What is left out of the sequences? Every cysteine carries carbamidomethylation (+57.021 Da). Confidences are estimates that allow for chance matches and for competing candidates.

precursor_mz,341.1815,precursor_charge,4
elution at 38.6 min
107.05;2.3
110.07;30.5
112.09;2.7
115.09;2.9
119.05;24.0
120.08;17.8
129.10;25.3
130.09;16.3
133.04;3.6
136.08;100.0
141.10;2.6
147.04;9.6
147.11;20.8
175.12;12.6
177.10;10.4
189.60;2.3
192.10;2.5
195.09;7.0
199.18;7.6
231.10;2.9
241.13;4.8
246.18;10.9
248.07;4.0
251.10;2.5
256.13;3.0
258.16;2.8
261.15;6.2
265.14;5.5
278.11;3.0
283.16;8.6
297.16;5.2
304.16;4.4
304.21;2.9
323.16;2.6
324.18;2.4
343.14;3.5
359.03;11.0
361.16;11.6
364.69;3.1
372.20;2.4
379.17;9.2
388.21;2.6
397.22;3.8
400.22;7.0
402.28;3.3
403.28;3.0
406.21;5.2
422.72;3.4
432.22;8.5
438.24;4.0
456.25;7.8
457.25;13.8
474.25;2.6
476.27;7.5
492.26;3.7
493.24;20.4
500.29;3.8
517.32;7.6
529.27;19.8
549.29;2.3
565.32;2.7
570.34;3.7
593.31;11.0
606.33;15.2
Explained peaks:
136.08 imm Y
110.07 imm H
129.10 y1-H2O
147.11 y1
493.24 y4
130.09 y1-NH3
606.33 y5
246.18 y2
456.25 int(TRPT)
400.22 y10+++
406.21 y3
248.07 int(SC)
133.04 imm C(cam)
422.72 y7++
258.16 int(TR)
112.09 imm R-NH3
372.20 y6++
Matches:
  YTRPTHLSCVK (confident, 99%)
Chemical formula: C59H96N18O17S; Calculated mass: 1360.6922 Da; Error: +3.5 ppm; Explained intensity: 48%; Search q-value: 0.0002; Organism: Mus musculus; Neutral mass: 1360.697 Da

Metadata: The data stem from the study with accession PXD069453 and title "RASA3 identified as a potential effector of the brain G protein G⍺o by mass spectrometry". The sample was obtained from Mus musculus. The sample was digested using trypsin. Which instrument and fragmentation? Q Exactive Plus and HCD.